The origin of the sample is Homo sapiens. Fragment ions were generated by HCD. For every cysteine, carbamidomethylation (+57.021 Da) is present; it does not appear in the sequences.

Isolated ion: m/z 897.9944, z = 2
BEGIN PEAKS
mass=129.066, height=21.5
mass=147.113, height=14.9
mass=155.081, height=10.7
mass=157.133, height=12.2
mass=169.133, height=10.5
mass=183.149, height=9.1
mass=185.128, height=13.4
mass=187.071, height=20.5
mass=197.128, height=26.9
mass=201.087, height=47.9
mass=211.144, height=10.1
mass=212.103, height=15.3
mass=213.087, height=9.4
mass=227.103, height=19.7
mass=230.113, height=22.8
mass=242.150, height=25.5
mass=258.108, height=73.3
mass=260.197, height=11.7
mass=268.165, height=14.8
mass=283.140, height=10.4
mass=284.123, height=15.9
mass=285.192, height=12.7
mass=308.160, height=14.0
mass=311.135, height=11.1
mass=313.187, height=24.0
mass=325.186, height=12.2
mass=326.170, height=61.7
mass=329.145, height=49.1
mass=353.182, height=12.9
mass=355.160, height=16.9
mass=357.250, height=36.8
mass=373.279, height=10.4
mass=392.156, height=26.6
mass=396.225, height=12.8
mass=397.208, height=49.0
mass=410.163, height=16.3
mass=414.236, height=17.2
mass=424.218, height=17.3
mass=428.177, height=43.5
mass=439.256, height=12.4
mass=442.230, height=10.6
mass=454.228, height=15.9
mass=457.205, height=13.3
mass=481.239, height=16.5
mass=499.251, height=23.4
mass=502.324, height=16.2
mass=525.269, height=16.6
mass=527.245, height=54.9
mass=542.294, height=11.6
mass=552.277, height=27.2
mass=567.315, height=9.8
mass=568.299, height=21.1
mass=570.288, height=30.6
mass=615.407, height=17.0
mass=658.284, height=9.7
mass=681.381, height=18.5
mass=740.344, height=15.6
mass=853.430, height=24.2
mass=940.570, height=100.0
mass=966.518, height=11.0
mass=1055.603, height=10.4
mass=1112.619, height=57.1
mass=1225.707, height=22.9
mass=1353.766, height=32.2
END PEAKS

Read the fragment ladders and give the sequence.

The neutral mass is 1793.974 Da for the 2+ precursor at m/z 897.9944.

y ions in order from the C-terminus, measured from water plus a proton (19.018):
y1 147.113: +128.095 = K
y2 260.197: +113.084 = L/I
y3 373.279: +113.082 = L/I
y4 502.324: +129.045 = E
y5 615.407: +113.083 = L/I
y ion 940.570: +325.163 = a stretch that the mass alone does not identify
y ion 1055.603: +115.033 = D
y ion 1112.619: +57.016 = G
y ion 1225.707: +113.088 = L/I
y ion 1353.766: +128.059 = a gap that could be Q, or A + G
Gap from the last y ion to MH+: 441.22 = a stretch that the mass alone does not identify

b ions, from the N-terminus, starting at a proton (1.007):
b ion 129.066: +128.059 = a gap that could be Q, or A + G
b ion 258.108: +129.042 = E
b ion 329.145: +71.037 = A
b ion 442.230: +113.085 = L/I
b ion 499.251: +57.021 = G
b ion 570.288: +71.037 = A

What the steps support is (128.059 Da)EALGALGD(325.163 Da)LELLK; they leave the rest open. Each L may be isoleucine.

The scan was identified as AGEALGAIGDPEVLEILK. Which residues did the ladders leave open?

Gap 128.059 -> AG (128.059)
Gap 325.163 -> PEV (325.164)
Calculated mass 1793.977 Da; observed 1793.974 Da.

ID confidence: 99%
Annotated peaks:
129.07	b2
147.11	y1
157.13	internal AL-CO
185.13	internal AL
187.07	internal GE
201.09	internal EA
213.09	internal DP
227.10	internal PE
230.11	a3
242.15	internal ALG
258.11	b3
260.20	y2
308.16	internal PEV-H2O
311.14	b4-H2O
313.19	internal ALGA
326.17	internal PEV
329.15	b4
373.28	y3
414.24	a5
424.22	b5-H2O
439.26	internal PEVL
442.23	b5
481.24	b6-H2O
499.25	b6
502.32	y4
542.29	a7
552.28	b7-H2O
568.30	internal PEVLE
570.29	b7
615.41	y5
681.38	internal PEVLEI
940.57	y8
1055.60	y9
1112.62	y10
1225.71	y11
1353.77	y13